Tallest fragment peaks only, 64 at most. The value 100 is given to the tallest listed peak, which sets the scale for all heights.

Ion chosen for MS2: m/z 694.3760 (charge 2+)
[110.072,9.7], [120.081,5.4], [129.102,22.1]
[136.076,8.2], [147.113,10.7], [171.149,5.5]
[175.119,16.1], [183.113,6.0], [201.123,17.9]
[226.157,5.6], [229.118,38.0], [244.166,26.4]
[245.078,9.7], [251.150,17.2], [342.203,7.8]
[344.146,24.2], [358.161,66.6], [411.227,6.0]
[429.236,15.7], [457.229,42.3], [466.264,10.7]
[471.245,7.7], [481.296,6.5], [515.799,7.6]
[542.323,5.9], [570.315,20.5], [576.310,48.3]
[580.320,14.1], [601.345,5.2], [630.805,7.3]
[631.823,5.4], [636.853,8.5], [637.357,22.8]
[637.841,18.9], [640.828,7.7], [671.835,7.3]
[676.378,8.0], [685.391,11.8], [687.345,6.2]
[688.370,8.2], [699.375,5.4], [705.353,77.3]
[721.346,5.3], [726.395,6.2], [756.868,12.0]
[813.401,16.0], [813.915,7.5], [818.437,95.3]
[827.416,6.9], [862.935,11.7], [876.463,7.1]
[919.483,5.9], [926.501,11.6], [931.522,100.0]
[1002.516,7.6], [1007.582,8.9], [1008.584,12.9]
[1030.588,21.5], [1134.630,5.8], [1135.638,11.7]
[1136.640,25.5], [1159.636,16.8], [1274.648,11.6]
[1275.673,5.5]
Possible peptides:
1) IDEVLIEGESKR [firm]
Elemental formula: C59H102N16O22 | Calculated monoisotopic mass: 1386.7355 Da | Precursor mass error: +1.4 ppm | Protein: tRNA-2-methylthio-N(6)-dimethylallyladenosine synthase (miaB, F0RCB9) | Taxon: Cellulophaga lytica
Interpreted peaks:
[110.072,9.7] "n/a", [120.081,5.4] "n/a", [129.102,22.1] "n/a"
[136.076,8.2] "n/a", [147.113,10.7] "n/a", [171.149,5.5] "n/a"
[175.119,16.1] "y1", [183.113,6.0] "n/a", [201.123,17.9] "a2"
[226.157,5.6] "n/a", [229.118,38.0] "b2", [244.166,26.4] "n/a"
[245.078,9.7] "int. DE", [251.150,17.2] "n/a", [342.203,7.8] "int. EVL"
[344.146,24.2] "int. DEV", [358.161,66.6] "b3", [411.227,6.0] "n/a"
[429.236,15.7] "a4", [457.229,42.3] "b4", [466.264,10.7] "y8++"
[471.245,7.7] "n/a", [481.296,6.5] "n/a", [515.799,7.6] "y9++"
[542.323,5.9] "n/a", [570.315,20.5] "b5", [576.310,48.3] "y5"
[580.320,14.1] "y10++", [601.345,5.2] "n/a", [630.805,7.3] "n/a"
[631.823,5.4] "n/a", [636.853,8.5] "n/a", [637.357,22.8] "n/a"
[637.841,18.9] "n/a", [640.828,7.7] "n/a", [671.835,7.3] "n/a"
[676.378,8.0] "n/a", [685.391,11.8] "n/a", [687.345,6.2] "y6-H2O"
[688.370,8.2] "n/a", [699.375,5.4] "n/a", [705.353,77.3] "y6"
[721.346,5.3] "n/a", [726.395,6.2] "n/a", [756.868,12.0] "n/a"
[813.401,16.0] "n/a", [813.915,7.5] "n/a", [818.437,95.3] "y7"
[827.416,6.9] "n/a", [862.935,11.7] "n/a", [876.463,7.1] "n/a"
[919.483,5.9] "n/a", [926.501,11.6] "n/a", [931.522,100.0] "y8"
[1002.516,7.6] "n/a", [1007.582,8.9] "n/a", [1008.584,12.9] "n/a"
[1030.588,21.5] "y9", [1134.630,5.8] "n/a", [1135.638,11.7] "n/a"
[1136.640,25.5] "n/a", [1159.636,16.8] "y10", [1274.648,11.6] "y11"
[1275.673,5.5] "n/a"

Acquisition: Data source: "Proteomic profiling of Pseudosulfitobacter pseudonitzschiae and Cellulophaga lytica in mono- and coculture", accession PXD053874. Species listed for the study: Cellulophaga lytica and Pseudosulfitobacter pseudonitzschiae. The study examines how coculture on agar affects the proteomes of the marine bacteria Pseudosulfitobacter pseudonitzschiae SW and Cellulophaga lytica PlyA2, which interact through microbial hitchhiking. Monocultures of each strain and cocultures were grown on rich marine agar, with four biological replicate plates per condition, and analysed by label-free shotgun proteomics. Sample conditions: material: cells from agar colonies; medium: RMAR agar (1.2% agar). The proteins underwent trypsin digestion. MS/MS on Orbitrap Exploris 480, fragmentation by HCD.